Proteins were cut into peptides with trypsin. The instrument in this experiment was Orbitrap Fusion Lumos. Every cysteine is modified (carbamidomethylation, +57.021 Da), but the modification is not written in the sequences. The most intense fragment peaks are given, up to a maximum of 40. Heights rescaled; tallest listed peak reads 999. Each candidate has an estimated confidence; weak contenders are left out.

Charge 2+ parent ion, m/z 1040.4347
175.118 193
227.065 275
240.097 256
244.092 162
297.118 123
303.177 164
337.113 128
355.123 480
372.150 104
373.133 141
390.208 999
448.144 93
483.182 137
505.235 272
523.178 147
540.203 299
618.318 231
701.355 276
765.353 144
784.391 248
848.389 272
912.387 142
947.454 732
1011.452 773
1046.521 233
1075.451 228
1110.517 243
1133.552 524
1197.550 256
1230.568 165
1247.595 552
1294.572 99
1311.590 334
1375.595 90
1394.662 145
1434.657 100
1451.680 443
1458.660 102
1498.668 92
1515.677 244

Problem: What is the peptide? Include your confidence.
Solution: {"EDQQGFNSVYM[Oxidation]M[Oxidation]LDSGAR": 0.99}

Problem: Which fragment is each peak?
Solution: 175.118 -> y1; 303.177 -> y3; 390.208 -> y4; 505.235 -> y5; 618.318 -> y6; 765.353 -> y7; 912.387 -> y8; 1075.451 -> y9; 1375.595 -> y12; 373.133 -> b3; 701.355 -> y7-CH4SO; 848.389 -> y8-CH4SO; 1011.452 -> y9-CH4SO; 1110.517 -> y10-CH4SO; 1197.550 -> y11-CH4SO; 1311.590 -> y12-CH4SO; 1458.660 -> y13-CH4SO; 1515.677 -> y14-CH4SO; 227.065 -> b2-H2O; 355.123 -> b3-H2O; 483.182 -> b4-H2O; 540.203 -> b5-H2O; 372.150 -> DQQ internal